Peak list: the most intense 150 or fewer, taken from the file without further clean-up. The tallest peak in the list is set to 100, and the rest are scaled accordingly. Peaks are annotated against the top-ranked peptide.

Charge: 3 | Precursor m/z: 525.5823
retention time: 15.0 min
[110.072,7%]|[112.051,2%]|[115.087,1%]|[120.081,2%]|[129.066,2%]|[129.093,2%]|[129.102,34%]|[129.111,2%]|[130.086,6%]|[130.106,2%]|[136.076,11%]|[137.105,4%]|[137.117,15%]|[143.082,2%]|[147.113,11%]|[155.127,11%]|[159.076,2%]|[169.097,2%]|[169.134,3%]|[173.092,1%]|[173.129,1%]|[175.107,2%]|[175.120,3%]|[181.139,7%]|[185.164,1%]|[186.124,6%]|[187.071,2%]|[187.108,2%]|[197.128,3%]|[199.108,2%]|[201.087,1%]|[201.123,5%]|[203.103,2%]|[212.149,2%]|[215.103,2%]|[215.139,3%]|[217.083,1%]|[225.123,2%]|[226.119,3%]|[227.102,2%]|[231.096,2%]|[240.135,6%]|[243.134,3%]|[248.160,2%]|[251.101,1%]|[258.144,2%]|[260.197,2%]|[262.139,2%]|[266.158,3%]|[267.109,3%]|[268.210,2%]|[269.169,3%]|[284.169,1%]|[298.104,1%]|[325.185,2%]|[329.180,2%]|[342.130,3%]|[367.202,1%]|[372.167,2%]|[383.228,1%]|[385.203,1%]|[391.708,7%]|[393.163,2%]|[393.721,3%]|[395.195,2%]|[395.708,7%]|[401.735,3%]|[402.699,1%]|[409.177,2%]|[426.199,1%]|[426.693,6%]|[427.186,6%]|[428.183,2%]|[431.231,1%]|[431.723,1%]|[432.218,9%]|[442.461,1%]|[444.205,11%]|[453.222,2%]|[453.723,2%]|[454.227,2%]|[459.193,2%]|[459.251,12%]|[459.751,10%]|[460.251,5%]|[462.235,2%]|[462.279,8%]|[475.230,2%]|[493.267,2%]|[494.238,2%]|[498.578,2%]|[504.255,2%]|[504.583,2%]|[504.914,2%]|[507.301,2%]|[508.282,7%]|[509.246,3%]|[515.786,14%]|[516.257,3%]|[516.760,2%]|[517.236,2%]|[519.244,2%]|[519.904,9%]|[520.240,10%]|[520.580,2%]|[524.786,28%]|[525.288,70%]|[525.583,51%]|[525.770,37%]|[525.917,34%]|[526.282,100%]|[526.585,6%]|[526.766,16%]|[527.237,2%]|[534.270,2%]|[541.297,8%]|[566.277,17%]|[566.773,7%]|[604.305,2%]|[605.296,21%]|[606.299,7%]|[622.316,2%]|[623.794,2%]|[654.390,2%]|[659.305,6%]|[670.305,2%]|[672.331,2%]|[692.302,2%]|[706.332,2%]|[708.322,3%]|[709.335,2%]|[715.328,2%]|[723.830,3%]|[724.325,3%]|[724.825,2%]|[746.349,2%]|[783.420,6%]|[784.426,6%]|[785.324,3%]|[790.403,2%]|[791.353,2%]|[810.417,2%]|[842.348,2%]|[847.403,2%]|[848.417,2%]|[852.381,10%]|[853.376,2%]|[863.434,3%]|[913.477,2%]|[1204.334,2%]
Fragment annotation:
y1 +K	147.113
y2 +D	262.139
y3 +M[Oxidation]	409.177
y5 +PV	605.296
y6++ +K	367.202
y7 +G	790.403
y7++	395.708
y8++ +D	453.222
y10++ +PE	566.277
y11++ +D	623.794
y12++ +A	659.305
y13++ +E	723.830
b2 +KE	258.144
b3 +A	329.180
b4 +D	444.205
b6 +PE	670.305
b7 +D	785.324
b7++	393.163
b8 +G	842.348
y1-H2O	129.102
y1-NH3	130.086
y5-CH4SO	541.297
y10-CH4SO++	534.270
b2-H2O	240.135
b4-H2O	426.199
b4-NH3	427.186
precursor-NH3+++	519.904
precursor+++	525.583
internal DPE	342.130
internal PVM[Oxidation]D	459.193
y1-H2O iso1	130.106
y8++ iso1	453.723
y8++ iso2	454.227
precursor-NH3+++ iso1	520.240
precursor+++ iso1	525.917
y10++ iso1	566.773
y5 iso1	606.299
Potential peptides:
1) KEADPEDGKPVM[Oxidation]DK (99%)
Theoretical neutral mass: 1573.7294 Da
Intensity explained: 33%
Bonds covered: 11 of 13
Protein match: Calpastatin (CAST, P20810)
Species: Homo sapiens
Neutral mass: 1573.725 Da
Stretches of unproven order: P5-E6, P10-V11

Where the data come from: The sample originates from Homo sapiens. The sample: material: cell lysate; treatment: SPROX oxidation in chemical denaturant. The peptides result from digestion with trypsin. Fragmented by HCD.